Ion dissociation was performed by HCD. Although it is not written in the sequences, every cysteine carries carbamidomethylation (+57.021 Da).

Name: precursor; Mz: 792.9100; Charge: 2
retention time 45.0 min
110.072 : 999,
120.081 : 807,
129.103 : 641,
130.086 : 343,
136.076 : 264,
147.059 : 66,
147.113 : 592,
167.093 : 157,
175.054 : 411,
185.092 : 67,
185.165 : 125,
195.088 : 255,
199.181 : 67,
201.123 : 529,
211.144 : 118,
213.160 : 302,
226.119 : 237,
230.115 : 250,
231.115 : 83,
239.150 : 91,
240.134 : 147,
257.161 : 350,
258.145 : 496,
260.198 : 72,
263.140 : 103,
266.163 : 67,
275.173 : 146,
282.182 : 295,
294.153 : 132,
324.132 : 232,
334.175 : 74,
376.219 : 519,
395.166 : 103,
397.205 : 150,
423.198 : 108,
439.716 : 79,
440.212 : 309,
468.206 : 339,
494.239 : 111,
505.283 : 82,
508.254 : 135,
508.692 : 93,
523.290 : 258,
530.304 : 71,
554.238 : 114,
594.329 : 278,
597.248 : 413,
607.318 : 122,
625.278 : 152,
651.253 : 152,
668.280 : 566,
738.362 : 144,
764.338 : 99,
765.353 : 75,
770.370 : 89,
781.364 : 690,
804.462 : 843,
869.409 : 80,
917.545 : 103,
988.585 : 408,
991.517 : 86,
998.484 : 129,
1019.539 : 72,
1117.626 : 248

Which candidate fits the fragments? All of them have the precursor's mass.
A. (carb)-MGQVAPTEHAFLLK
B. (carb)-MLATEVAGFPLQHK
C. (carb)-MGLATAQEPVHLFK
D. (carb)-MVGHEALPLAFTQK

D fits best. Counting the matched b and y ions gives 3 for A, 2 for B, 2 for C and 16 for D.

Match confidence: 90%
Fragment annotation: 110.07 is imm. H, 120.08 is imm. F, 129.10 is y1-H2O+, 130.09 is y1-NH3+, 147.06 is a1+, 147.11 is y1+, 167.09 is internal GH-CO, 175.05 is b1+, 195.09 is internal GH, 211.14 is internal LP, 230.12 is internal TQ, 257.16 is y2-H2O+, 258.15 is y2-NH3+, 275.17 is y2+, 282.18 is internal ALP, 324.13 is internal GHE, 376.22 is y3+, 395.17 is internal GHEA, 423.20 is internal VGHE, 439.72 is b8++, 440.21 is a4+, 468.21 is b4+, 505.28 is y4-H2O+, 523.29 is y4+, 594.33 is y5+, 597.25 is b5+, 668.28 is b6+, 781.36 is b7+, 804.46 is y7+, 917.55 is y8+, 988.59 is y9+, 991.52 is b9+, 1117.63 is y10+